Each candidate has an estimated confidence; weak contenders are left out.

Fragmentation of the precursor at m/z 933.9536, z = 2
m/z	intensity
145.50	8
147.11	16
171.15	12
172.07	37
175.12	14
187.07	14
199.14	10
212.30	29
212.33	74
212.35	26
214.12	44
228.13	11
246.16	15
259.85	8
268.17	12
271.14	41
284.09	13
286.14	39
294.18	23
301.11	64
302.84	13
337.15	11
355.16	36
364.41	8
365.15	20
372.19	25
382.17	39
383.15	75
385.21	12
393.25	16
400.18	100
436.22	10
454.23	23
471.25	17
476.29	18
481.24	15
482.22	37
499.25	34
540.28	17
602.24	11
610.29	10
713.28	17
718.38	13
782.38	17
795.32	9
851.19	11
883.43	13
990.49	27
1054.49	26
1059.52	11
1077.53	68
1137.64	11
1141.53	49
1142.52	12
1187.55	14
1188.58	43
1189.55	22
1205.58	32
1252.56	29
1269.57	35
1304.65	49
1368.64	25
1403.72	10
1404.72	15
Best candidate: VNGEVVQSGNTNQM(+15.99)VFK, 0.98
Formula: C78H127N23O28S
Monoisotopic mass: 1865.8942 Da
Precursor error: -0.8 ppm
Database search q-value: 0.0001
Protein match: Oxaloacetate tautomerase FAHD2A, mitochondrial (FAHD2A, Q96GK7)
Species: Homo sapiens
Measured neutral mass: 1865.893 Da
Residues the ladder does not order: V1-N2, G9-N10, N12-Q13
Fragment matches:
* 400.18 = b4
* 383.15 = b4-17
* 1077.53 = y10-64
* 301.11 = internal NGE
* 1141.53 = y10
* 1304.65 = y12-64
* 214.12 = b2
* 271.14 = b3
* 382.17 = b4-18
* 286.14 = internal GEV
* 172.07 = internal NG
* 482.22 = b5-17
* 1269.57 = y11
* 499.25 = b5
* 1205.58 = y11-64
* 1252.56 = y11-17
* 990.49 = y9-64
* 1054.49 = y9
* 1368.64 = y12
* 372.19 = a4
* 294.18 = y2
* 476.29 = y4-64
* 540.28 = y4
* 471.25 = a5
* 782.38 = y6
* 393.25 = y3
* 147.11 = y1
* 1404.72 = y13-64 M+1
* 481.24 = b5-18
* 187.07 = internal GE
* 718.38 = y6-64
* 883.43 = y7
* 171.15 = internal VV-28
* 385.21 = internal GEVV
* 228.13 = internal VQ
* 1403.72 = y13-64
* 199.14 = internal VV

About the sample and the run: The material is from Homo sapiens. Sample details: strain: A549; material: cells; extract: streptavidin pull-down of biotinylated proteins. The proteins underwent trypsin digestion. Instrument and fragmentation method: Q Exactive HF, HCD.